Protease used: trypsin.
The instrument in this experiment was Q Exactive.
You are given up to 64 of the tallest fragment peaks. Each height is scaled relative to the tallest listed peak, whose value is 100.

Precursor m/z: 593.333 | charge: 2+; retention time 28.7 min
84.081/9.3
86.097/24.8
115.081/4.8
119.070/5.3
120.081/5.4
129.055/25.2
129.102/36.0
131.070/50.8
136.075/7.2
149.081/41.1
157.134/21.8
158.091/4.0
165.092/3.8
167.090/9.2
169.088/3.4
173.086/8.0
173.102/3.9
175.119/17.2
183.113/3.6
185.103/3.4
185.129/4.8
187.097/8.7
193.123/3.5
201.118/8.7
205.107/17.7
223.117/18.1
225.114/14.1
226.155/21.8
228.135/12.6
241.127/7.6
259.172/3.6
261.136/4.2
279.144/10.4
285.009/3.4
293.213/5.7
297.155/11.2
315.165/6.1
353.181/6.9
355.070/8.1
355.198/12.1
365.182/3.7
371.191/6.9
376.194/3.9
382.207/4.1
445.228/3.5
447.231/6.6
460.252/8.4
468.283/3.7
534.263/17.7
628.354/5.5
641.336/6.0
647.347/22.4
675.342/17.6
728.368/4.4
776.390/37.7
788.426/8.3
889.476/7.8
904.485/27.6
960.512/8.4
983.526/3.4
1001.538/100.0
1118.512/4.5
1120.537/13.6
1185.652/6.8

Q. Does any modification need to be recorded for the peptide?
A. No modifications to list.

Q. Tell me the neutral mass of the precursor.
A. Neutral mass: 1184.651 Da; formula: (m/z − 1.00728) × 2.

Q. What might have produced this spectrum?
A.
1. AIPKELSAGSGR (0.99)

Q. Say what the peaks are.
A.
84.08: immonium K-17
86.10: immonium L/I
157.13: a2
158.09: y1-17
175.12: y1
185.13: b2
355.20: int(PKE)
376.19: y4
447.23: y5
468.28: int(IPKE)
534.26: y6
647.35: y7
776.39: y8
904.49: y9
983.53: y10-18
1001.54: y10
1185.65: prec

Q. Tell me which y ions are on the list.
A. y1, y4, y5, y6, y7, y8, y9 and y10.

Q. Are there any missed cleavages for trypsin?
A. 1, located after K4.

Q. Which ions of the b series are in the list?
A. b2.